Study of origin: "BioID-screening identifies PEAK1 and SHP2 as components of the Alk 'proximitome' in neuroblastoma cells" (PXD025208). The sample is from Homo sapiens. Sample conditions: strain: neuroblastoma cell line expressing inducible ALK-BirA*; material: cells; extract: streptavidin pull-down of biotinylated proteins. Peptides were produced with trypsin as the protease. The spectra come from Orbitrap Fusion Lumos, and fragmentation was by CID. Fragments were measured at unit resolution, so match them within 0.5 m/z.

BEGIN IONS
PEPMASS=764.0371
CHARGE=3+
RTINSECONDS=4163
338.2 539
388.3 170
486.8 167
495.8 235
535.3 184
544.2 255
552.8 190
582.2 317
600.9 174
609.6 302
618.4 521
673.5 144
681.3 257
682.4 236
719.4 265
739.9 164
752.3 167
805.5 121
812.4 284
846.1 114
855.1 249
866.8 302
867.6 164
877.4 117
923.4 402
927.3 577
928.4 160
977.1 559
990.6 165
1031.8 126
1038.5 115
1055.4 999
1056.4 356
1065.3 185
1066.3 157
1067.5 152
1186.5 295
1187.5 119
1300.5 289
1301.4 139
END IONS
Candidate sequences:
1) LDSELK[TMTpro]NMQDMVEDYR 0.99
Modifications: a TMTpro tag on K6
Error: -2.1 ppm
Backbone bonds with an ion: 11 of 15
Protein: Keratin, type II cytoskeletal 1 (KRT1, P04264)
What each peak is: 338.2 = y2; 582.2 = y4; 681.3 = y5; 812.4 = y6; 927.3 = y7; 1055.4 = y8; 1186.5 = y9; 1300.5 = y10; 866.8 = y11^2; 923.4 = y12^2; 1031.8 = y14^2; 990.6 = b6; 495.8 = b6^2; 552.8 = b7^2; 618.4 = b8^2; 739.9 = b10^2; 805.5 = b11^2; 855.1 = b12^2; 977.1 = b14^2; 673.5 = b9-H2O^2; 846.1 = b12-H2O^2; 928.4 = y7 iso1; 1056.4 = y8 iso1; 1187.5 = y9 iso1; 1301.4 = y10 iso1